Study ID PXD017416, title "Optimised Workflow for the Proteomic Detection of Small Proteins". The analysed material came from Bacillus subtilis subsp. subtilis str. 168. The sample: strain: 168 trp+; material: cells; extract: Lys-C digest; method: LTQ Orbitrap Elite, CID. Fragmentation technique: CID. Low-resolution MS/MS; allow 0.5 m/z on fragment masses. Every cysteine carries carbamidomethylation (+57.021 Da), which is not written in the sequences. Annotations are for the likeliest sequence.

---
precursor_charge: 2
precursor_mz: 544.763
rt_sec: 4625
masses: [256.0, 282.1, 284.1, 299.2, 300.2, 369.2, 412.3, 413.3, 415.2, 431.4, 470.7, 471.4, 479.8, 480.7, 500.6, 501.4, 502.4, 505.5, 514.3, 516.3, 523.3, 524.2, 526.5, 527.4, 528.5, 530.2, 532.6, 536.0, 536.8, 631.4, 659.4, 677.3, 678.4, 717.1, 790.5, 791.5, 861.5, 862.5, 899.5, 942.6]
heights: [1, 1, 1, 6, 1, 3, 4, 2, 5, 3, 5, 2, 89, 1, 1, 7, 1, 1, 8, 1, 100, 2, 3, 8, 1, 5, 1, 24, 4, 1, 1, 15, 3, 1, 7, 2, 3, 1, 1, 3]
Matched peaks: b3 (299.2); b4 (412.3); y3 (415.2); y7²⁺ (431.4); y8-H2O²⁺ (470.7); y8²⁺ (479.8); y4 (530.2); precursor-H2O²⁺ (536.0); y5 (677.3); y5 isotope (678.4); y6 (790.5); y6 isotope (791.5); y7 (861.5); y7 isotope (862.5); b8 (942.6)
Proposed peptide: (+43.01)-SPALFDMHK
Estimated confidence: probable, 85%
Other candidates: none
Mods: carbamylation on the N-terminus
Theoretical neutral mass: 1087.5121 Da
Matched intensity: 53%
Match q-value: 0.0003
Protein match: Glutamate--tRNA ligase (gltX, P22250)
Residues: 312-320
Precursor neutral mass: 1087.511 Da